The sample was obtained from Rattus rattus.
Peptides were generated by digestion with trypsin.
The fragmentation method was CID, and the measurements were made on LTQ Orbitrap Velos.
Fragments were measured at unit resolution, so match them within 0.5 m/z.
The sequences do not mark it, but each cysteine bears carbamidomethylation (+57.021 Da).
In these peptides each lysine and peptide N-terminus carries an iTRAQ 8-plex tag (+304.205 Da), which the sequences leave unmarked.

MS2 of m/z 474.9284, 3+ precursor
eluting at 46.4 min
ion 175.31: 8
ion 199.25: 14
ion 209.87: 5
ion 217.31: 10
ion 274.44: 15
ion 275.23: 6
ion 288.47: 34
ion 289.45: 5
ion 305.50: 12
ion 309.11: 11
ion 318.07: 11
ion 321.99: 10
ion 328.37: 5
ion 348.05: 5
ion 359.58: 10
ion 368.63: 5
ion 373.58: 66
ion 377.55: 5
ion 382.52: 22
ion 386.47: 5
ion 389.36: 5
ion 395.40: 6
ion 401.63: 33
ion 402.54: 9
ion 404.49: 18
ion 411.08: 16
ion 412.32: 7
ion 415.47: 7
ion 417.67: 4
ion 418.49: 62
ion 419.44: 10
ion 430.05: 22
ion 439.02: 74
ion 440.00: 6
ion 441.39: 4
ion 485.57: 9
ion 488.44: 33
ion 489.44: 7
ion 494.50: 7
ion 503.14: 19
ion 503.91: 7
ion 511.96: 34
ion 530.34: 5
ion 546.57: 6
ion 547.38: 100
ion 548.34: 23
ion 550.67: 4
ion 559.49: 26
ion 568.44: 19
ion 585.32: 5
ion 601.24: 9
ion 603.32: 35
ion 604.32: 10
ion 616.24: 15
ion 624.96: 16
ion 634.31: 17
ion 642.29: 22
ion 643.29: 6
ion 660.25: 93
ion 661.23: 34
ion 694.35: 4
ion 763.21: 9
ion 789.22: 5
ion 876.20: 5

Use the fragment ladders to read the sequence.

The precursor is at m/z 474.9284, its charge is 3+, and its neutral mass is 1421.763 Da.

The y ions, taken from the C-terminus, build up from water plus a proton (19.018):
y1 175.31: +156.29 = R
y2 288.47: +113.16 = L/I
y4 488.44: +199.97 = tentatively A + E, or L/I + S, or T + V, order unknown
y5 603.32: +114.88 = D
y6 660.25: +56.93 = G
Between the last y ion and the whole peptide (MH+): 762.52 = residues not identified by this step

b series, read from the N-terminus, beginning at a proton (1.007):
b1 418.49: +417.48 = L/I with the terminal +304.21
b2 547.38: +128.89 = E
b3 634.31: +86.93 = S

Across the two ladders, b 634.31 to the complement of y 660.25: 129.22 = E

Result: LESEGD(199.97 Da)LR, incomplete where a mass is shown. I and L are not distinguished.

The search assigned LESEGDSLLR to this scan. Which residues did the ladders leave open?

SL accounts for the 199.97 gap (calc. 200.116).
The whole peptide comes to 1421.767 Da, against 1421.763 measured.

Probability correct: 99%
Peak assignments: 175.31 -> y1, 288.47 -> y2, 321.99 -> y6-H2O++, 395.40 -> y7++, 401.63 -> y3 or b5-H2O++, 411.08 -> b5++, 418.49 -> b1, 419.44 -> b1 isotope, 439.02 -> y8++, 488.44 -> y4, 489.44 -> y4 isotope, 503.14 -> y9++ or b7-H2O++, 511.96 -> b7++, 547.38 -> b2, 548.34 -> b2 isotope, 559.49 -> b8-H2O++, 568.44 -> b8++, 603.32 -> y5, 604.32 -> y5 isotope, 624.96 -> b9++, 634.31 -> b3, 660.25 -> y6, 661.23 -> y6 isotope